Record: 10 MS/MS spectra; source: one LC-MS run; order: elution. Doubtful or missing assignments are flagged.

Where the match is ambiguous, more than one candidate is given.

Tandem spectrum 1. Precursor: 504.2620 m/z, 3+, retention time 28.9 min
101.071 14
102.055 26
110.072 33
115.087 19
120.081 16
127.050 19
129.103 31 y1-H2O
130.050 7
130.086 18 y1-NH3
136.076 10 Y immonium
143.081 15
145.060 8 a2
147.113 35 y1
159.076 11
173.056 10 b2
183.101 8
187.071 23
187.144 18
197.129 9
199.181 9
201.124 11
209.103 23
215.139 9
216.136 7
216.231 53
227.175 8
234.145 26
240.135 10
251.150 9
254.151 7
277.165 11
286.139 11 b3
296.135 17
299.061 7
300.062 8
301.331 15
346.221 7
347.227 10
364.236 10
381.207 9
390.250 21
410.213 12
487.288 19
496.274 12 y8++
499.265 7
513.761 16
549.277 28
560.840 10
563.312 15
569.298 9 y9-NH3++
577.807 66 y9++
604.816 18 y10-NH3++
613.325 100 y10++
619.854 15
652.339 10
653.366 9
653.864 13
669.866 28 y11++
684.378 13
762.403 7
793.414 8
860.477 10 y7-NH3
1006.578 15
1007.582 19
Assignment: GDLAYNYRGPRTK
Posterior probability: 0.90
PTMs: none
Calculated mass: 1509.7688 Da
Taxon: Mus musculus
Measured neutral mass: 1509.764 Da
Stretches of unproven order: G1-D2, N6-T12

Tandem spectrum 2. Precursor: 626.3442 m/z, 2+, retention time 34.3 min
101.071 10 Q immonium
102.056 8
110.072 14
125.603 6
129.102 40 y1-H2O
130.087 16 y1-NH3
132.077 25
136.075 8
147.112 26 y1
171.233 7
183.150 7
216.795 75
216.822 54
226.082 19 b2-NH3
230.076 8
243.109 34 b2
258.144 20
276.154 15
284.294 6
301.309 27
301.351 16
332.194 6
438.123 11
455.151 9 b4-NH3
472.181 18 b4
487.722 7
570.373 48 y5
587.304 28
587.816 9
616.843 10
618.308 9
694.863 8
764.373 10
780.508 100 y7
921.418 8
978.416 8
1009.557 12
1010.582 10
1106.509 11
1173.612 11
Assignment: NQNDPLPGRIK
Posterior probability: 0.85
PTMs: none
Calculated mass: 1250.6731 Da
Taxon: Mus musculus
Measured neutral mass: 1250.674 Da
Stretches of unproven order: N1-Q2, N3-D4, P5-L6, P7-I10

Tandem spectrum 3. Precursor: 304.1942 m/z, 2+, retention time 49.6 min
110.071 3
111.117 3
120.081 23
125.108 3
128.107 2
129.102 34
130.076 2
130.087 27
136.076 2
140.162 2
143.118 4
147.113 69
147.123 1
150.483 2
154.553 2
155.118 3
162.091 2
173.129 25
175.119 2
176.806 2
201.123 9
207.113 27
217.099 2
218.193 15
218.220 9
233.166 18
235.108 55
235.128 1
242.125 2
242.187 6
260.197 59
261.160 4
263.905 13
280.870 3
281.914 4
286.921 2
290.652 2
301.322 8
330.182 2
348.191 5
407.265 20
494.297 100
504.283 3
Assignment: none found
Measured neutral mass: 606.374 Da

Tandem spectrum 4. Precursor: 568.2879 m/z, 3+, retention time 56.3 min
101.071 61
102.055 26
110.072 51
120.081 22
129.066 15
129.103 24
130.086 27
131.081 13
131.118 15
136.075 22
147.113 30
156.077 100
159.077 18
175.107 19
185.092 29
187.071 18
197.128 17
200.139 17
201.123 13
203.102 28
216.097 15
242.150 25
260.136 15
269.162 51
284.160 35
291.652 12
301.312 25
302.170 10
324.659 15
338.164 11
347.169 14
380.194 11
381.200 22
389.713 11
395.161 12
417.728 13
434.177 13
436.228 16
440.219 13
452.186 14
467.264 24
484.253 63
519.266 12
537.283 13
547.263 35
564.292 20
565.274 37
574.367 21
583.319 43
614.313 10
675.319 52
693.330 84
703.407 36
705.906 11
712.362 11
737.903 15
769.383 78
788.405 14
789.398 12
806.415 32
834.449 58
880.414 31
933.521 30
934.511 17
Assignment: unidentified
Measured neutral mass: 1701.842 Da

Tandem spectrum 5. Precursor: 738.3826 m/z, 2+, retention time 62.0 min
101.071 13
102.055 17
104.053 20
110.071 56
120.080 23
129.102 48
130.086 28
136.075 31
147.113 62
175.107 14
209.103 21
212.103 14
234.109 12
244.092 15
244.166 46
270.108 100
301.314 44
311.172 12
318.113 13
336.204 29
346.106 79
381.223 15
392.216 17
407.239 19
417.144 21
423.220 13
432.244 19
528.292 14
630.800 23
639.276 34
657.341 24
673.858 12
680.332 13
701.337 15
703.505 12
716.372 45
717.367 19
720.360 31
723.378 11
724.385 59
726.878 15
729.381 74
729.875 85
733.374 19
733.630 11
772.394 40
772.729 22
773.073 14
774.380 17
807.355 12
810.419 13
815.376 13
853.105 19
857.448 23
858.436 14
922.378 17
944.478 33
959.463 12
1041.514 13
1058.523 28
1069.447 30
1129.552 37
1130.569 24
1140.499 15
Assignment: no confident match
Measured neutral mass: 1474.751 Da
A peptide near this m/z would explain some peaks: VVHAFDMEDLGDK (2+, m/z 738.34): y1 147.11, b3 336.20, b4 407.24, y4 432.24, y7 807.36, y8 922.38, y9 1069.45

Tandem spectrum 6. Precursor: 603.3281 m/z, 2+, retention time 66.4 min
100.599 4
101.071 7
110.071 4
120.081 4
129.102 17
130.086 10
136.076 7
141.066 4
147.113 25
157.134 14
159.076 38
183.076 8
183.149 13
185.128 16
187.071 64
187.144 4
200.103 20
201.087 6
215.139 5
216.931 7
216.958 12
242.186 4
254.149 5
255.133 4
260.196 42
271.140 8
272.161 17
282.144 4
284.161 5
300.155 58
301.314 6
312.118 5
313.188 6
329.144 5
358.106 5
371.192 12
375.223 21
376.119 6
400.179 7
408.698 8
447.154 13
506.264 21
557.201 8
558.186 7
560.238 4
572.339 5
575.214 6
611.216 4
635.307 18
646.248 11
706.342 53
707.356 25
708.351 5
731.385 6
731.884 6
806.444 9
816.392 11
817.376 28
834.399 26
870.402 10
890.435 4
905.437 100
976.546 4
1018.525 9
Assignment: unidentified
Measured neutral mass: 1204.642 Da
A peptide near this m/z would explain some peaks: DAIAQAEMDLK (2+, m/z 602.80): y1 147.11, b2 187.07, y2 260.20, b3 300.16, b4 371.19, y3 375.22, y4 506.26, y5 635.31, y6 706.34, y7 834.40, y8 905.44, y9 1018.53

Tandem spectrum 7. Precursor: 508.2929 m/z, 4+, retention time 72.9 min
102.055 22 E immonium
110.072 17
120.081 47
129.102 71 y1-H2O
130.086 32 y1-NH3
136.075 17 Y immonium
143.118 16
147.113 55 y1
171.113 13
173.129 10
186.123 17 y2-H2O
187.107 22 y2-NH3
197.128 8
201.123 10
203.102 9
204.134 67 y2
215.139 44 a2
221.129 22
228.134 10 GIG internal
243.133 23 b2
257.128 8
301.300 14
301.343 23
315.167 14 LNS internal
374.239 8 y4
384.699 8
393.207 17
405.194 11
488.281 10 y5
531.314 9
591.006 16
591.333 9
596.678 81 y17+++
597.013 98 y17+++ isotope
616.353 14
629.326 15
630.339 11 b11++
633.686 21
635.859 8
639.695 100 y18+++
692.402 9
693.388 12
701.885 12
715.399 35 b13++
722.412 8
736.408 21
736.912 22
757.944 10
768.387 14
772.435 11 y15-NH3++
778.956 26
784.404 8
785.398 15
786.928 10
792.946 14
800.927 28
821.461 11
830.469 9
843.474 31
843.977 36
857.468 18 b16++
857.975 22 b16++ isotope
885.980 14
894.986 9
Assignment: LELNSGRRYGLIGLNGIGK
Posterior probability: 0.98
PTMs: none
Calculated mass: 2029.1433 Da
Taxon: Mus musculus
Measured neutral mass: 2029.142 Da
Stretches of unproven order: L3-L11, I12-G13

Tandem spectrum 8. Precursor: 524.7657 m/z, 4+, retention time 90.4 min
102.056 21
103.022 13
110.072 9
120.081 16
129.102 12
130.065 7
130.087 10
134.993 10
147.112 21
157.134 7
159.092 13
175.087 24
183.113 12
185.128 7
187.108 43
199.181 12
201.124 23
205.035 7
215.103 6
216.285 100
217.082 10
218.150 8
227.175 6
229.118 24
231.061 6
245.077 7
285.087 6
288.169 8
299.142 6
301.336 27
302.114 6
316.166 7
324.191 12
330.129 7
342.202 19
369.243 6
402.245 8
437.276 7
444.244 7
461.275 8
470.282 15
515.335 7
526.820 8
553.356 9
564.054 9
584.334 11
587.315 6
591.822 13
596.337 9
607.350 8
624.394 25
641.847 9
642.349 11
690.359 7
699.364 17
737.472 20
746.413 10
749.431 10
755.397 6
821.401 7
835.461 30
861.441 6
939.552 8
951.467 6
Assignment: no confident match
Measured neutral mass: 2095.034 Da

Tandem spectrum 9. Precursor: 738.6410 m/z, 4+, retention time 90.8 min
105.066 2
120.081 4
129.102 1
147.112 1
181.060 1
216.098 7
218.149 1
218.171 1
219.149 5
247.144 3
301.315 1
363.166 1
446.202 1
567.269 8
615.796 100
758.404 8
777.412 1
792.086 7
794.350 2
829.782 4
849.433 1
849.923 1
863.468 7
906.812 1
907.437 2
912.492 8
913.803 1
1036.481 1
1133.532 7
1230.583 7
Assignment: none found
Measured neutral mass: 2950.535 Da
A peptide near this m/z would explain some peaks: VFPPEIVEQMGCK (2+, m/z 738.86): y1 147.11, b2 247.14, y7 794.35, y8 907.44, y9 1036.48, y10 1133.53, y11 1230.58

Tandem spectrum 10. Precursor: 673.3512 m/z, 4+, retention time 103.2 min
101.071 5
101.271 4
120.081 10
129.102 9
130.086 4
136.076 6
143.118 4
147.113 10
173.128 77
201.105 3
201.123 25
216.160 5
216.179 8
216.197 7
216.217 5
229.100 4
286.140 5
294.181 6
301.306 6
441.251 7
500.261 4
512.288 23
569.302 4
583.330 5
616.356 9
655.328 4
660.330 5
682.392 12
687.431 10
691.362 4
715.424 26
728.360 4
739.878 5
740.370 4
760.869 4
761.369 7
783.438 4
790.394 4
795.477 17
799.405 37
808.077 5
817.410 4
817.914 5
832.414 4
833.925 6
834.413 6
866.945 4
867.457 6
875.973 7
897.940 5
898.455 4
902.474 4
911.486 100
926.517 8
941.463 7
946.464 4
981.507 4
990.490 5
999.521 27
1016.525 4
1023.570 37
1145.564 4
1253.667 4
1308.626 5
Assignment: no reliable match
Measured neutral mass: 2689.376 Da

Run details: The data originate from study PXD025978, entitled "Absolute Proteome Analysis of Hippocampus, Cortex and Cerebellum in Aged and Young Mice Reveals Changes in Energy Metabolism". Species of origin: Mus musculus. Sample details: strain: C57BL/10J; extract: SDS lysate, MED FASP LysC and trypsin digest. The protease used was trypsin. Acquired on Q Exactive HF with HCD.